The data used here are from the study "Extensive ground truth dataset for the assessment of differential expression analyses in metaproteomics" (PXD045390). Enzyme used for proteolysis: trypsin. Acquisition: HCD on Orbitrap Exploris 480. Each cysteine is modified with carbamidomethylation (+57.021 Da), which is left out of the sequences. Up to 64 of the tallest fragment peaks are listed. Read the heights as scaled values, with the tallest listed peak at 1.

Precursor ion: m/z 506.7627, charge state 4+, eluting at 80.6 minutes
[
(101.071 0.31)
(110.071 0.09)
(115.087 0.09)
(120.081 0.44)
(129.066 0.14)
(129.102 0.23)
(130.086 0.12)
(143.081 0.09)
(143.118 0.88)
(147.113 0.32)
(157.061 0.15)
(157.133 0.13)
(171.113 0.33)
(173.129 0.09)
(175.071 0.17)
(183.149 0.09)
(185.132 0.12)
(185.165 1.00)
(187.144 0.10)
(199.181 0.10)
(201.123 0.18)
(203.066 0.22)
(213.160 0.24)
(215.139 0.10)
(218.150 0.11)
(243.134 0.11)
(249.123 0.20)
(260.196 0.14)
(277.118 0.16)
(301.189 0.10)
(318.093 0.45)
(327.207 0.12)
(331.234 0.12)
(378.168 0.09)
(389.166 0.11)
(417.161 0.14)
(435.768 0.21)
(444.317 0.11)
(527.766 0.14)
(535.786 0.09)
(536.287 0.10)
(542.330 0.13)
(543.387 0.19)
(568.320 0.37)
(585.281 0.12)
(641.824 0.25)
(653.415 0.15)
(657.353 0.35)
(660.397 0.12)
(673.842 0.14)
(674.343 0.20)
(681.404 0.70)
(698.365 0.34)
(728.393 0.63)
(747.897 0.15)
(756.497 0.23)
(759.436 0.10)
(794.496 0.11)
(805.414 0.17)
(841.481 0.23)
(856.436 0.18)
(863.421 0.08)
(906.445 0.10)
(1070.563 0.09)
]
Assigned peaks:
- y1 +K, 147.113
- y9++, 527.766
- y10++ +D, 585.281
- y11++ +L, 641.824
- y12++ +I, 698.365
- y13++ +V, 747.897
- y14++ +D, 805.414
- y16++ +SD, 906.445
- b2 +VI, 213.160
- y1-H2O, 129.102
- y1-NH3, 130.086
- a2, 185.165
- int SDD, 318.093
- int SDDV, 417.161
- imm(H), 110.071
Assignment: VISDDVILDHAEREIGDK
ID confidence: 90%
Formula: C86H142N24O32
Monoisotopic mass: 2023.0222 Da
Bonds covered: 8 of 17
Precursor neutral mass: 2023.022 Da